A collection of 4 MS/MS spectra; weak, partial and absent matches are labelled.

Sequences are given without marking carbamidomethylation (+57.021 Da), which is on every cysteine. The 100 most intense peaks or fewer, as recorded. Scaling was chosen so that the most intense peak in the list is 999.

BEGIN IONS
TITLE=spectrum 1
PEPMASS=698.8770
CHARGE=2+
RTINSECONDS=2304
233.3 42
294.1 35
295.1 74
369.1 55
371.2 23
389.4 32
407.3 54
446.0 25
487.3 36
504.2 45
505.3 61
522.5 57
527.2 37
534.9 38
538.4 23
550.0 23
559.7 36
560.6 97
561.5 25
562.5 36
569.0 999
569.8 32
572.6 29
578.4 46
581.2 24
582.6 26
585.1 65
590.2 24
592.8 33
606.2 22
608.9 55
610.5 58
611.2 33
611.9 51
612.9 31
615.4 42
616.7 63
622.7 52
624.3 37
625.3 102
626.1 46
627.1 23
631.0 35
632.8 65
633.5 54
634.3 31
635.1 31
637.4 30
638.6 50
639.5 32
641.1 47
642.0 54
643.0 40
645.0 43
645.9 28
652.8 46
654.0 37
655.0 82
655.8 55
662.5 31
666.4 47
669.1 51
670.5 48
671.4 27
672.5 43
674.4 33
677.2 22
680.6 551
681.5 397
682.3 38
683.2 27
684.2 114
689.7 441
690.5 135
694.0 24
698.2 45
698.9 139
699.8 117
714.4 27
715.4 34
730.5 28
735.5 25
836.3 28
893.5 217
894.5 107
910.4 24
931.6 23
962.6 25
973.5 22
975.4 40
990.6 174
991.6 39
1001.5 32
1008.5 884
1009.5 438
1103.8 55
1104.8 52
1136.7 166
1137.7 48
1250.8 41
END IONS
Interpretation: FLKN[Deamidated]GSNLDLFK
Confidence in the match: high
PTMs: deamidation on N4
Peak identities:
ion	m/z
a(2)	233.3
y(2)	294.1
b(3)-H2O	371.2
y(3)	407.3
b(4)-NH3	487.3
y(10)++	569.0
y(11)++	625.3
prec-H2O++	689.7
y(8)	893.5
y(8) isotope	894.5
b(9)-NH3	973.5
b(9)	990.6
y(9)	1008.5
y(9) isotope	1009.5
b(10)	1103.8
y(10)	1136.7
y(10) isotope	1137.7
b(11)	1250.8

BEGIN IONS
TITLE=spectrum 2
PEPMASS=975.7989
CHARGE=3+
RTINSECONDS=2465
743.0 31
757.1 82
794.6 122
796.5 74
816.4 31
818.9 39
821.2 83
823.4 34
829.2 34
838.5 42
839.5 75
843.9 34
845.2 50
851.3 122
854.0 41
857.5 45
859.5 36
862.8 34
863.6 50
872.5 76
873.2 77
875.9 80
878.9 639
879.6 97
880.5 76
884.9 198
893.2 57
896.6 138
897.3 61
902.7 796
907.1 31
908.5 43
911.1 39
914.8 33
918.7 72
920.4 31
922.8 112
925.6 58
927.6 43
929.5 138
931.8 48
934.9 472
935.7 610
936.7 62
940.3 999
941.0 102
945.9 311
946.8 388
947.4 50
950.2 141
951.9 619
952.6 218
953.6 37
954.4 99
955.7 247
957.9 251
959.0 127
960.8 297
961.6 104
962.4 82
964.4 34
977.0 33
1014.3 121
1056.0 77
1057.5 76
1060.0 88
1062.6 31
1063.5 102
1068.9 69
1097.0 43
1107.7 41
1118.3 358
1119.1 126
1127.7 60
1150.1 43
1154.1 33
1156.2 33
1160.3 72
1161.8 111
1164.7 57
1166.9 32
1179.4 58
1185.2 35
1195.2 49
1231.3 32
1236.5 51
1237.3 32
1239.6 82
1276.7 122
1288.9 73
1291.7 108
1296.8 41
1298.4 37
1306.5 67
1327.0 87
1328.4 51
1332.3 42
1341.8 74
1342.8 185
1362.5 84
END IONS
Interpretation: no peptide assigned

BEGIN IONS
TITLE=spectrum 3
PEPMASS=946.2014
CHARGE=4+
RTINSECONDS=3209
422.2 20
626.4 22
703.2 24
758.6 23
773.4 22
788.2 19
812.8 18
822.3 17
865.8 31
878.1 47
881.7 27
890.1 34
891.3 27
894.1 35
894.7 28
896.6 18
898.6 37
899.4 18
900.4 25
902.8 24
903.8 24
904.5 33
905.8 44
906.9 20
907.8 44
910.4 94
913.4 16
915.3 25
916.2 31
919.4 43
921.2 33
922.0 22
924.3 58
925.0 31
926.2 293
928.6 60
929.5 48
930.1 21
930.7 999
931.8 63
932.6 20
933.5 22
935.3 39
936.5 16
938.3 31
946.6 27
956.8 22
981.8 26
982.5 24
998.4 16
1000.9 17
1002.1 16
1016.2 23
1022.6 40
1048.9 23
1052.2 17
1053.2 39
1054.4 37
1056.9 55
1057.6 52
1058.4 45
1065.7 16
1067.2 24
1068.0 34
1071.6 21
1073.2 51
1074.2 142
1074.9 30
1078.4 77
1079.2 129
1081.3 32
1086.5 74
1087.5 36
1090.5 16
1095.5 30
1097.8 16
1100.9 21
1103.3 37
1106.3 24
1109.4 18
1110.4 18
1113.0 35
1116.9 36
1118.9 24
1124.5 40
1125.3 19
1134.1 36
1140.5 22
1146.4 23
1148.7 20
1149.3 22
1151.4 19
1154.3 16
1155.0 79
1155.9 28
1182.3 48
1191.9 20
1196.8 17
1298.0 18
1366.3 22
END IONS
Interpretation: no confident match

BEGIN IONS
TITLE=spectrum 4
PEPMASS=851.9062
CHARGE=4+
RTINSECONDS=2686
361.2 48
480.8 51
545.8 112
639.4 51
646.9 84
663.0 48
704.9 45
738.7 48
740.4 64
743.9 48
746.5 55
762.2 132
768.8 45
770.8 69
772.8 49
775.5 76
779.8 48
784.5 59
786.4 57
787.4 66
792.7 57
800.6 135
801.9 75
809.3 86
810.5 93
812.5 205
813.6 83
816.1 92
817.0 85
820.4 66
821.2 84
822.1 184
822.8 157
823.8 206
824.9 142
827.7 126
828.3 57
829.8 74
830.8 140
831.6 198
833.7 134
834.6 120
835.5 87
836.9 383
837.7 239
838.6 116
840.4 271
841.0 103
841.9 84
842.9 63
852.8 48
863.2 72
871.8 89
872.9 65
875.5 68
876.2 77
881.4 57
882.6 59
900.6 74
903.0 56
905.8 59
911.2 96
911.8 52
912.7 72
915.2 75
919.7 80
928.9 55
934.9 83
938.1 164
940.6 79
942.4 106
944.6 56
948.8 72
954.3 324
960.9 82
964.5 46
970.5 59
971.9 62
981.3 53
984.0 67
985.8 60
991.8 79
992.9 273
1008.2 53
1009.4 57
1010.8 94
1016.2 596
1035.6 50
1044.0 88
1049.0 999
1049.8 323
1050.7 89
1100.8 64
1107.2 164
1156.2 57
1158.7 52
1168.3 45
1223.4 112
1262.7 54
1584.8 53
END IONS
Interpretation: not identified

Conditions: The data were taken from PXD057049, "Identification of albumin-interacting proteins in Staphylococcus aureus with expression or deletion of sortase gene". In terms of species, the sample is from Staphylococcus aureus. The sample: genotype: wild type; treatment: albumin bait; extract: albumin pull-down. Digestion of the proteins employed trypsin. Run on LTQ Orbitrap Elite, fragmented with CID. Expect fragment mass errors of up to 0.5 m/z.